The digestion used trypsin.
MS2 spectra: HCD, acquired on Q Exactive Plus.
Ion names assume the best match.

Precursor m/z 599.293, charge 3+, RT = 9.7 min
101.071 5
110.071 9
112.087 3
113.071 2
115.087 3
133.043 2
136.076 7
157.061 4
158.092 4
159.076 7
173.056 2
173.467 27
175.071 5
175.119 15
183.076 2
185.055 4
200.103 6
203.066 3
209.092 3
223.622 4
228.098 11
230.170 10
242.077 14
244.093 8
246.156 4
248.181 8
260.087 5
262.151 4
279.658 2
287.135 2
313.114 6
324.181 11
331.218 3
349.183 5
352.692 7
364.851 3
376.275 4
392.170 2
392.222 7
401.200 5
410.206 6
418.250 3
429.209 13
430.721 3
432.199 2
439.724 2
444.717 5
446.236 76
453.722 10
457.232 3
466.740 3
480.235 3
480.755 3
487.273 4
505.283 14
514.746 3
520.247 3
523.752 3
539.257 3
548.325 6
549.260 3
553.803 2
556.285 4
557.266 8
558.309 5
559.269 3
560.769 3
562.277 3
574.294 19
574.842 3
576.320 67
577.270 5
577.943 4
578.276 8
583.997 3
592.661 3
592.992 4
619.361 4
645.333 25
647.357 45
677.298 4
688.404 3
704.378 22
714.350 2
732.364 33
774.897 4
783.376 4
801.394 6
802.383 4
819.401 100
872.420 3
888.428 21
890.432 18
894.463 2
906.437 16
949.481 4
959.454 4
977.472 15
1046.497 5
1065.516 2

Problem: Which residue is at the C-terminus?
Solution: Arginine (R)

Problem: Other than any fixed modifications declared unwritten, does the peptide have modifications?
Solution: Reportable modification: yes; a TMT 6/10/11-plex tag on the N-terminus.

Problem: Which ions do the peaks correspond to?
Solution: 101.071 -> imm. Q | 112.087 -> imm. R-NH3 | 157.061 -> int. SS-H2O | 158.092 -> y1-NH3 | 159.076 -> int. SA | 173.056 -> int. GD | 175.071 -> int. SS | 175.119 -> y1 | 185.055 -> int. DS-H2O | 200.103 -> int. AQ | 203.066 -> int. DS | 223.622 -> y4^2 | 230.170 -> intact tag | 242.077 -> int. GDS-H2O | 244.093 -> int. AGD | 260.087 -> int. GDS | 262.151 -> y2 | 287.135 -> int. SAQ | 331.218 -> b1 | 349.183 -> y3 | 401.200 -> y8-H2O^2 | 410.206 -> y8^2 | 418.250 -> b2 | 429.209 -> y4-NH3 | 446.236 -> y4 | 480.235 -> y10-H2O^2 | 487.273 -> b3-H2O | 505.283 -> b3 | 548.325 -> a4 | 556.285 -> y5-H2O | 557.266 -> y5-NH3 | 558.309 -> b4-H2O | 574.294 -> y5 | 576.320 -> b4 | 619.361 -> a5 | 645.333 -> y6 | 647.357 -> b5 | 704.378 -> b6 | 714.350 -> y7-H2O | 732.364 -> y7 | 801.394 -> b7-H2O | 819.401 -> b7 | 872.420 -> y9-H2O | 888.428 -> b8-H2O | 890.432 -> y9 | 906.437 -> b8 | 949.481 -> a9 | 977.472 -> b9 | 1046.497 -> b10-H2O

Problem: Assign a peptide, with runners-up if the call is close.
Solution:
1) [TMT6plex]-TSSAAGDSASSAQPSSR - very high

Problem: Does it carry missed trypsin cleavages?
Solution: It has none.

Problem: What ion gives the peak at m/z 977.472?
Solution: The ion observed at m/z 977.472 is b9. It represents the first 9 residues (TSSAAGDSA), charge 1+.

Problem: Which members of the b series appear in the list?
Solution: b1, b2, b3, b4, b5, b6, b7, b8 and b9.

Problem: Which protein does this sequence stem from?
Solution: Cell morphogenesis protein (PAG1)-like protein (CTHT_0033360, G0S5R6, Chaetomium thermophilum), residues 180 to 196.